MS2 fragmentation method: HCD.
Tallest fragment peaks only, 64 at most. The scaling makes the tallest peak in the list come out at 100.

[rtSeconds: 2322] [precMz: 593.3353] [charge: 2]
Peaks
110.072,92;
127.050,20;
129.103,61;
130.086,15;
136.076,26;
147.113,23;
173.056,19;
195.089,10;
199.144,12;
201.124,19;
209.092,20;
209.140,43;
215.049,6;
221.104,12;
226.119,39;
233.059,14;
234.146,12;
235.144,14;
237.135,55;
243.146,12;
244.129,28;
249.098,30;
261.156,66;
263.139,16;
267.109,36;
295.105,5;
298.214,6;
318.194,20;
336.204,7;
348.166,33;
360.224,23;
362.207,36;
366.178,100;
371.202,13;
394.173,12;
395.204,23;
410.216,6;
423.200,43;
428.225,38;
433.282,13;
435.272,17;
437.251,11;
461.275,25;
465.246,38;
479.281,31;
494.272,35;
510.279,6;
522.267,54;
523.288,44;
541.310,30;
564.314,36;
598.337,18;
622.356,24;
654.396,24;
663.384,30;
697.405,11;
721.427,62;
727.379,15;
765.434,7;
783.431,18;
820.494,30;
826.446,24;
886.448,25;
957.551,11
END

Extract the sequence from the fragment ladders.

The precursor ion (m/z 593.3353, charge 2+) has a neutral mass of 1184.656 Da.

y series, read from the C-terminus, beginning at water plus a proton (19.018):
y1 147.113: +128.095 = K
y2 261.156: +114.043 = N
y3 360.224: +99.068 = V
y4 523.288: +163.064 = Y
y5 622.356: +99.068 = V
y6 721.427: +99.071 = V
y7 820.494: +99.067 = V
y8 957.551: +137.057 = H
Between the last y ion and the whole peptide (MH+): 228.11 = possibly D + L/I, or E + V, or M + P

In the b series, reading runs from the N-terminus and begins at a proton (1.007):
b? 366.178: +365.171 = an unresolved gap
b? 465.246: +99.068 = V
b? 564.314: +99.068 = V
b? 663.384: +99.070 = V
b? 826.446: +163.062 = Y
From the last b ion to the whole peptide (MH+ - H2O): 341.21 = an unresolved gap

Result: {228.11}HVVVYVNK, incomplete where a mass is shown.

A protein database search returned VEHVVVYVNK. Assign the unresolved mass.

VE weighs 228.111, for the gap of 228.11.
Calculated mass 1184.655 Da; observed 1184.656 Da.

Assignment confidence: high, 99%
Marked peaks: 366.18 -> b3; 110.07 -> immonium H; 261.16 -> y2; 721.43 -> y6; 129.10 -> y1-H2O; 237.14 -> int. HV; 523.29 -> y4; 209.14 -> int. HV-CO; 465.25 -> b4; 362.21 -> int. VVY; 267.11 -> int. EH; 564.31 -> b5; 348.17 -> b3-H2O; 479.28 -> y8^2+; 663.38 -> b6; 249.10 -> int. EH-H2O; 820.49 -> y7; 244.13 -> y2-NH3; 136.08 -> immonium Y; 461.28 -> int. VVVY; 622.36 -> y5; 826.45 -> b7; 360.22 -> y3; 147.11 -> y1; 201.12 -> a2; 435.27 -> int. HVVV; 263.14 -> int. VY; 130.09 -> y1-NH3; 235.14 -> int. VY-CO; 243.15 -> y2-H2O; 199.14 -> int. VV; 957.55 -> y8; 437.25 -> a4; 336.20 -> int. HVV; 298.21 -> int. VVV